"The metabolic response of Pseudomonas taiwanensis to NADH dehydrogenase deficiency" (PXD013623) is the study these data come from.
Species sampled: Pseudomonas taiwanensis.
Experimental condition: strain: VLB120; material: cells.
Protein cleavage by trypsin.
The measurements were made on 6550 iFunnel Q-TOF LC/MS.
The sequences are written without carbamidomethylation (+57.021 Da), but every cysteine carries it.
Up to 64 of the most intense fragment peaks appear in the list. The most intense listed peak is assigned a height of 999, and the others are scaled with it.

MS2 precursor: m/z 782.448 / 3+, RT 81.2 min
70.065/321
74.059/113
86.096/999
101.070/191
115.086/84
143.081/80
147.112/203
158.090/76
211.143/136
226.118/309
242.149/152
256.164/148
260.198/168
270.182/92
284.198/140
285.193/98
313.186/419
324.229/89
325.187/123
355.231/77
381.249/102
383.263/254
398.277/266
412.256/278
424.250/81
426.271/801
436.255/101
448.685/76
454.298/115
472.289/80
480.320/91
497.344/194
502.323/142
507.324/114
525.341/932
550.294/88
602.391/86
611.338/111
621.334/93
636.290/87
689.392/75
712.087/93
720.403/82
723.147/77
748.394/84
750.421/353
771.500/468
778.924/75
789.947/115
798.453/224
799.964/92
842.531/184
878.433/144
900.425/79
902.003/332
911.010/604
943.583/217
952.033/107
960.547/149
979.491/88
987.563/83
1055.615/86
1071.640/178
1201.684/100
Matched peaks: [(86.096, "imm(L/I)"), (525.341, "b6"), (426.271, "b5"), (911.010, "y17 2+"), (771.500, "y7"), (313.186, "b4"), (902.003, "y17-H2O 2+"), (70.065, "imm(P)"), (226.118, "PQ internal"), (398.277, "a5"), (383.263, "LGIV internal"), (798.453, "y15 2+"), (943.583, "y9"), (147.112, "y1"), (497.344, "a6"), (101.070, "imm(Q)"), (842.531, "y8"), (1071.640, "y10"), (260.198, "y2"), (242.149, "ALG internal"), (960.547, "y18 2+"), (256.164, "b3"), (502.323, "y4"), (284.198, "LGI internal"), (211.143, "PL internal"), (325.187, "VPQ internal"), (789.947, "y15-NH3 2+"), (507.324, "b6-H2O"), (74.059, "y1 2+"), (952.033, "y18-NH3 2+"), (436.255, "PQPL internal"), (285.193, "a4"), (621.334, "PQPLNA internal"), (270.182, "GIV internal"), (550.294, "PQPLN internal"), (115.086, "a2"), (472.289, "y9 2+"), (143.081, "b2"), (355.231, "ALGI internal")]
Shortlist:
1. AALGIVPQPLNAEQTAGLVELLK	very strong, 99%
Mods: none
Formula: C106H181N27O32
Matched intensity: 78%
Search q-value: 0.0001
Source protein: Aconitate hydratase B (acnB, A0ABR6V843)
Observed mass: 2344.322 Da
Order not fixed by the main ion series: P7-Q8, P9-E13, G17-V19, E20-L21